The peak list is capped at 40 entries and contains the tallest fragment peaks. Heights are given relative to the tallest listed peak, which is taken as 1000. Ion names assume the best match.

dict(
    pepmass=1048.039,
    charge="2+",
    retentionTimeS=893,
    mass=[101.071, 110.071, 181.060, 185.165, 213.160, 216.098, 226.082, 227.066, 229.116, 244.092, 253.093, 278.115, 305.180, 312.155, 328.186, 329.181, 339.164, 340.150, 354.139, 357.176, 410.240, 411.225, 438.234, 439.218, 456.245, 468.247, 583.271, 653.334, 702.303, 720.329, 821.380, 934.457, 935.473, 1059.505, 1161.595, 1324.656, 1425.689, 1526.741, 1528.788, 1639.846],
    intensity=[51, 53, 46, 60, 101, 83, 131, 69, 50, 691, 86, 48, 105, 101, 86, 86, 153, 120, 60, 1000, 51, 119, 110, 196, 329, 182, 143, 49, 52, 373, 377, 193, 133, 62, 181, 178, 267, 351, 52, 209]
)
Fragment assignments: {"101.071": "a1", "110.071": "imm H", "185.165": "IV-CO internal", "213.160": "IV internal", "216.098": "a2", "226.082": "b2-H2O", "227.066": "b2-NH3", "229.116": "DI internal", "244.092": "b2", "253.093": "HD internal", "278.115": "YN internal", "305.180": "y3", "328.186": "DIV internal", "329.181": "a3", "339.164": "b3-H2O", "340.150": "b3-NH3", "354.139": "THD internal", "357.176": "b3", "438.234": "b4-H2O", "439.218": "b4-NH3", "456.245": "b4", "468.247": "y4", "583.271": "y5", "720.329": "y6", "821.380": "y7", "934.457": "y8", "1161.595": "b10", "1324.656": "y11", "1425.689": "y12", "1526.741": "y13", "1639.846": "y14"}
Best hit: QDIVLTTYNILTHDYGTK, confident
Modifications: none | Explained intensity: 90% | Bonds covered: 12 of 17 | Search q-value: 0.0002

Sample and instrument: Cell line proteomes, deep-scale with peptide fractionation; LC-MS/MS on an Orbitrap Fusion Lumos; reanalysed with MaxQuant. The proteins had been digested by trypsin. Instrument for these spectra: Orbitrap Fusion Lumos.